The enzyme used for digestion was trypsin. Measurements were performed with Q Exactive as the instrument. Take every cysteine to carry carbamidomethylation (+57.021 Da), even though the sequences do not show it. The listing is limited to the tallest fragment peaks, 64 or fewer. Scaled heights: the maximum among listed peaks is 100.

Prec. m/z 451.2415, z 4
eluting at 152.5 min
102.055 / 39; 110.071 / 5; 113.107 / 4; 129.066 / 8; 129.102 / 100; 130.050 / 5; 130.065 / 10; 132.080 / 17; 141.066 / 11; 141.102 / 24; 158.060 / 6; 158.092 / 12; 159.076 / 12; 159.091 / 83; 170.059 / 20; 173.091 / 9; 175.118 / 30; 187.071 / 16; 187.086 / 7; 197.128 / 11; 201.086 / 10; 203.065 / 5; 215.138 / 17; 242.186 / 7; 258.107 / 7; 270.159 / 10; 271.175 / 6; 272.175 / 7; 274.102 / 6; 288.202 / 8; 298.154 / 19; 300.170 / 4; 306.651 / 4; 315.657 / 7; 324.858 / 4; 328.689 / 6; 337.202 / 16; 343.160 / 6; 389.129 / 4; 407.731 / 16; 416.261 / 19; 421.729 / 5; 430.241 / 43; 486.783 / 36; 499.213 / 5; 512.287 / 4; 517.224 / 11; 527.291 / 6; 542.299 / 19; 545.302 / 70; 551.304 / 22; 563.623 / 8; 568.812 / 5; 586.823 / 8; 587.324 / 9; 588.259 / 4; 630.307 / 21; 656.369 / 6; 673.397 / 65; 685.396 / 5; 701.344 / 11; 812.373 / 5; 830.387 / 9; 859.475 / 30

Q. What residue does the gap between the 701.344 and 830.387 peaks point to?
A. The gap is 129.043, which matches glutamate (E), residue mass 129.043.

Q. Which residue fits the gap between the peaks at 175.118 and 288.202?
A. The residue mass of leucine or isoleucine (L/I) is 113.084, which matches the gap of 113.084.

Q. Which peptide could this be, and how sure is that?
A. LKGESDAEIWKEQIR
Estimated confidence: 99%
Could also be: none in contention

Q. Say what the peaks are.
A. y1+ +R (175.118), y2+ +I (288.202), y3+ +Q (416.261), y4+ +E (545.302), y5+ +K (673.397), y5++ (337.202), y6+ +W (859.475), y6++ (430.241), y7++ +I (486.783), y7+++ (324.858), y8++ +E (551.304), y9++ +A (586.823), y14+++ (563.623), b2+ +LK (242.186), b6+ (630.307), b6++ (315.657), b7+ +A (701.344), b8+ +E (830.387), y1-NH3+ (158.092), y2-NH3+ (271.175), y4-H2O+ (527.291), y5-NH3+ (656.369), y5-NH3++ (328.689), y6-NH3++ (421.729), y8-H2O++ (542.299), b3-H2O++ (141.102), b6-H2O++ (306.651), b8-H2O+ (812.373), internal-GE-CO (159.076), internal-AE-CO (173.091), internal-GE (187.071), internal-AE (201.086), internal-SD (203.065), internal-EQ (258.107), internal-IW-CO (272.175), internal-GES (274.102), internal-IW (300.170), internal-GESD (389.129), imm E (102.055), imm W (159.091), y9++ 13C (587.324)